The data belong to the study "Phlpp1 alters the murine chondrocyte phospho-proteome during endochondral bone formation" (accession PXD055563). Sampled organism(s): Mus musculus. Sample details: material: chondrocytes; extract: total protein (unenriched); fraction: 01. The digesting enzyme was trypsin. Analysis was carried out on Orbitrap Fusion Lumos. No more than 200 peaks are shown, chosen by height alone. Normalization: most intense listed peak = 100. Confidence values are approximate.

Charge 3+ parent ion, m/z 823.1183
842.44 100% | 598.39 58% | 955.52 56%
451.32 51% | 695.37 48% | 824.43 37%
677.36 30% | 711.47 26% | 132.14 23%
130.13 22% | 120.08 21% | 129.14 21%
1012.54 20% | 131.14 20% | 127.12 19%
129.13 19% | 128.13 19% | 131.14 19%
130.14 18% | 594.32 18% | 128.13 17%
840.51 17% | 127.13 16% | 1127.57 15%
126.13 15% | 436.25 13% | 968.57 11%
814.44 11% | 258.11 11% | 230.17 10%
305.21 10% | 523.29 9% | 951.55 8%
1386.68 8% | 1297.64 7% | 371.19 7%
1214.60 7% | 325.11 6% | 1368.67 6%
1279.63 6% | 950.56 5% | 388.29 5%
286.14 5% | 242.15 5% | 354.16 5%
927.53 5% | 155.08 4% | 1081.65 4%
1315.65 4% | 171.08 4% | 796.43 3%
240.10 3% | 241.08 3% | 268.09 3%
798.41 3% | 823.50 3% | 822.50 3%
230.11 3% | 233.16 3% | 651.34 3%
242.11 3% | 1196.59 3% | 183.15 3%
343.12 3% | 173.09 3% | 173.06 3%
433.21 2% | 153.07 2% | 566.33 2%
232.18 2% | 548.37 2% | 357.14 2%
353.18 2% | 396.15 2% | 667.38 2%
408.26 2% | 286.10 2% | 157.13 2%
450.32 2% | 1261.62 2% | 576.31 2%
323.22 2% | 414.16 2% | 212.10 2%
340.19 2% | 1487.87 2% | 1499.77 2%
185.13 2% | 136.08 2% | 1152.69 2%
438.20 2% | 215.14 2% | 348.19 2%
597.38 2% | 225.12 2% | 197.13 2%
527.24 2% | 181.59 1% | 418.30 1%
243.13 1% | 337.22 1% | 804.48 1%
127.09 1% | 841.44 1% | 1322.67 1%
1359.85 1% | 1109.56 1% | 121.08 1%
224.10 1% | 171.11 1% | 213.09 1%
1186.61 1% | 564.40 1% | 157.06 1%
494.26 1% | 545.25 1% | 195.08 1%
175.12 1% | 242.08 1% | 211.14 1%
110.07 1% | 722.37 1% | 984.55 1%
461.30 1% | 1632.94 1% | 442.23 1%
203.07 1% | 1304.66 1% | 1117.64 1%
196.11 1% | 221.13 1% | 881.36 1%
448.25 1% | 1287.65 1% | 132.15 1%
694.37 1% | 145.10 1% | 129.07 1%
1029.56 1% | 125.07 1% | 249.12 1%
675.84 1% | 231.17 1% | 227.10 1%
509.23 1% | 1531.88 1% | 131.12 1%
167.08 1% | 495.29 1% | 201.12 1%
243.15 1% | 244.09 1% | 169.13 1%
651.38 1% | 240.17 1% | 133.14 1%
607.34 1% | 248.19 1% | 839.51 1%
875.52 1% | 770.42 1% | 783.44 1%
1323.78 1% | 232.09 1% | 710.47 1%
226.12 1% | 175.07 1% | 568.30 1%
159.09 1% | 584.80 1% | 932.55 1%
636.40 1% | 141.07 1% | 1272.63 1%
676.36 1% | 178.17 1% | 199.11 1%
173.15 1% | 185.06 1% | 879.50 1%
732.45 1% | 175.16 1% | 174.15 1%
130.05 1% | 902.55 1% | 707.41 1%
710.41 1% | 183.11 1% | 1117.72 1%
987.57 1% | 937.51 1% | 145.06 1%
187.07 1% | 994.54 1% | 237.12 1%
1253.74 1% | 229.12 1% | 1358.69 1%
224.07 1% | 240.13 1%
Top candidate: (tmtpro)-MSATFIGN(deam)STAIQELFK(tmtpro)
ID confidence: 0.99
Mods: a TMTpro tag on the N-terminus, deamidation on N8 and a TMTpro tag on K17 | Chemical formula: C99[13C]14H181N21[15N]4O33S | Precursor mass error: +0.2 ppm | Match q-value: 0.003 | Measured neutral mass: 2466.333 Da | Residues the ladder does not order: none
Assignments: 451.32 -> y(1), 598.39 -> y(2), 711.47 -> y(3), 840.51 -> y(4), 968.57 -> y(5), 1081.65 -> y(6), 1152.69 -> y(7), 1253.74 -> y(8), 937.51 -> y(14)^2, 436.25 -> b(1), 523.29 -> b(2), 594.32 -> b(3), 695.37 -> b(4), 842.44 -> b(5), 955.52 -> b(6), 1012.54 -> b(7), 1127.57 -> b(8), 1214.60 -> b(9), 1315.65 -> b(10), 1386.68 -> b(11), 1499.77 -> b(12), 822.50 -> y(4)-18, 950.56 -> y(5)-18, 951.55 -> y(5)-17, 576.31 -> b(3)-18, 677.36 -> b(4)-18, 994.54 -> b(7)-18, 1109.56 -> b(8)-18, 1196.59 -> b(9)-18, 1297.64 -> b(10)-18, 1368.67 -> b(11)-18, 408.26 -> a(1), 495.29 -> a(2), 566.33 -> a(3), 667.38 -> a(4), 814.44 -> a(5), 927.53 -> a(6), 984.55 -> a(7), 1186.61 -> a(9), 1287.65 -> a(10), 1358.69 -> a(11), 145.06 -> int. GN(deam)-28, 145.10 -> int. AT-28, 155.08 -> int. AT-18, 157.13 -> int. AI-28, 171.11 -> int. IG, 173.06 -> int. GN(deam), 173.09 -> int. AT, 175.07 -> int. N(deam)S-28, 185.06 -> int. N(deam)S-18, 185.13 -> int. AI, 203.07 -> int. N(deam)S, 215.14 -> int. EL-28, 221.13 -> int. TF-28, 225.12 -> int. EL-18, 230.11 -> int. QE-28, 240.10 -> int. QE-18, 242.15 -> int. IQ, 243.13 -> int. EL, 249.12 -> int. TF, 258.11 -> int. QE, 286.14 -> int. IGN(deam), 353.18 -> int. IQE-18, 371.19 -> int. IQE, 433.21 -> int. FIGN(deam), 442.23 -> int. AIQE, 120.08 -> imm. F, 305.21 -> cleaved tag, 126.13 -> tag reporter, 127.12 -> tag reporter, 127.13 -> tag reporter, 128.13 -> tag reporter, 128.13 -> tag reporter, 129.13 -> tag reporter, 129.14 -> tag reporter, 130.13 -> tag reporter, 130.14 -> tag reporter, 131.14 -> tag reporter, 131.14 -> tag reporter, 132.14 -> tag reporter, 132.15 -> tag reporter, 133.14 -> tag reporter, 121.08 -> imm. F isotope, 243.15 -> int. IQ isotope